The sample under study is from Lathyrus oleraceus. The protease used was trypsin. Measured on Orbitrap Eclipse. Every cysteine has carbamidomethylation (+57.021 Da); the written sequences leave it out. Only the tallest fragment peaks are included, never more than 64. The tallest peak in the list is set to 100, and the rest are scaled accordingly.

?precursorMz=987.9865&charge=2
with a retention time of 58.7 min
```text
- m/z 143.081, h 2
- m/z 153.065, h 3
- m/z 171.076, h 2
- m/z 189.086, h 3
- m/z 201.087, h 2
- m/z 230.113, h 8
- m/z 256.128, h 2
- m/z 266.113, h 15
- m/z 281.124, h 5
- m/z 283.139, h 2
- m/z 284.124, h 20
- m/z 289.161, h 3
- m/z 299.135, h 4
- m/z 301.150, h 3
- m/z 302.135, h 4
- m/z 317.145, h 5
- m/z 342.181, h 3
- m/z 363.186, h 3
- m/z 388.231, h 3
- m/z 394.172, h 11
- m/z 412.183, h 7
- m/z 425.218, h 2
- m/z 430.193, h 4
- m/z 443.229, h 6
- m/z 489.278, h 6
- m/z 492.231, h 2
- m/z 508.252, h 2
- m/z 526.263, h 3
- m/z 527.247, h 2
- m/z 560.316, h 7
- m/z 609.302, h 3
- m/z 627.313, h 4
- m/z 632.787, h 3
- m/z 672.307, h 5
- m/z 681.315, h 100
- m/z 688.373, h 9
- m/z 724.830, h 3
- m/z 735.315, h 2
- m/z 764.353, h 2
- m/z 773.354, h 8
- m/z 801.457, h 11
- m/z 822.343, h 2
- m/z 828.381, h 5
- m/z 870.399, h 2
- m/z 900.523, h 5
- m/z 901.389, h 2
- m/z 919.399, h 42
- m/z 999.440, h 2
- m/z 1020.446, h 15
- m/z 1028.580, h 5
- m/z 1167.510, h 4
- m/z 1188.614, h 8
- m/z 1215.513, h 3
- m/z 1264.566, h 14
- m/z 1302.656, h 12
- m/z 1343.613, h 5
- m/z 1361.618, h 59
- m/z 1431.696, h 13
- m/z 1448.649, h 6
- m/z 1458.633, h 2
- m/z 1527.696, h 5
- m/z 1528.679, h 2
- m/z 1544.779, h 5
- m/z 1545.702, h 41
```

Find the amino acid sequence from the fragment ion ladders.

At charge 2+, a precursor m/z of 987.9865 gives a neutral mass of 1973.958 Da.

y fragments, read from the C-terminus, starting with one water and one proton (19.018):
y2 289.161: +270.143 = a mass that would fit N + R
y3 388.231: +99.070 = V
y4 489.278: +101.047 = T
y5 560.316: +71.038 = A
y6 688.373: +128.057 = Q
y7 801.457: +113.084 = L/I
y8 900.523: +99.066 = V
y9 1028.580: +128.057 = Q
y10 1188.614: +160.034 = C(+57.02)
y11 1302.656: +114.042 = N
y12 1431.696: +129.040 = E
y13 1544.779: +113.083 = L/I
Taking the last y ion from MH+ leaves 430.19 = a stretch of undetermined residues

The steps fix {430.19}LENCQVLQATV{270.143}, where a mass stands for residues that they leave open. Read L as L or I.

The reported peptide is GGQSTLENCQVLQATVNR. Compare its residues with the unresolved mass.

GGQST accounts for the 430.19 gap (calc. 430.181).
NR accounts for the 270.143 gap (calc. 270.144).
Total: 1973.959 Da calculated, 1973.958 Da from the precursor.

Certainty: 0.99
What each peak is: [(289.161, "y2"), (388.231, "y3"), (489.278, "y4"), (560.316, "y5"), (688.373, "y6"), (801.457, "y7"), (900.523, "y8"), (1028.580, "y9"), (1188.614, "y10"), (1302.656, "y11"), (1431.696, "y12"), (1544.779, "y13"), (526.263, "b6-18"), (527.247, "b6-17")]